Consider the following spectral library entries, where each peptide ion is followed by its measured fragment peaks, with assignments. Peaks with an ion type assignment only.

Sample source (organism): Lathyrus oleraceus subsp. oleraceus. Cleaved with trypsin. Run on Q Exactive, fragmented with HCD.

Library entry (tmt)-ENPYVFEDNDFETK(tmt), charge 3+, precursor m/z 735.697
120.081(0.729) imm(F); 136.076(0.049) imm(Y); 202.082(0.021) int DN-CO;
219.149(0.046) int VF-CO; 227.066(0.041) int ED-H2O; 230.077(0.073) int DN;
230.170(0.403) intact tag; 233.128(0.053) int PY-CO; 245.077(0.020) int ED;
247.144(0.020) int VF; 249.123(0.166) int FE-CO; 261.123(0.032) int PY;
277.118(0.108) int FE; 331.217(0.077) a1; 345.104(0.050) int DND;
359.212(0.220) b1; 360.192(0.014) int PYV; 375.165(0.016) int NPY;
376.275(0.321) y1; 392.145(0.044) int FED; 445.261(0.101) a2;
456.228(0.035) b2-NH3; 459.313(0.019) y2-H2O; 473.256(1.000) b2;
477.323(0.480) y2; 542.312(0.013) a3; 570.308(0.206) b3;
588.355(0.076) y3-H2O; 606.366(0.261) y3; 705.376(0.303) a4;
716.343(0.018) b4-NH3; 733.371(0.564) b4; 753.434(0.135) y4;
804.444(0.153) a5; 832.439(0.304) b5; 868.464(0.037) y5;
951.514(0.018) a6; 979.509(0.041) b6
Estimated probability: 99%

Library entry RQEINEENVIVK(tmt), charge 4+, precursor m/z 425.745
112.087(0.041) imm(R-NH3); 230.170(0.624) intact tag; 257.172(0.054) a2;
285.167(0.246) b2; 376.275(1.000) y1; 386.214(0.293) a3;
414.209(0.434) b3; 475.344(0.809) y2; 499.299(0.095) a4;
527.291(0.058) b4; 588.428(0.114) y3; 624.314(0.047) b5-NH3;
641.335(0.165) b5; 742.383(0.062) a6; 770.380(0.133) b6;
871.428(0.052) a7; 899.419(0.114) b7; 985.472(0.060) a8;
1013.462(0.103) b8
Estimated probability: 99%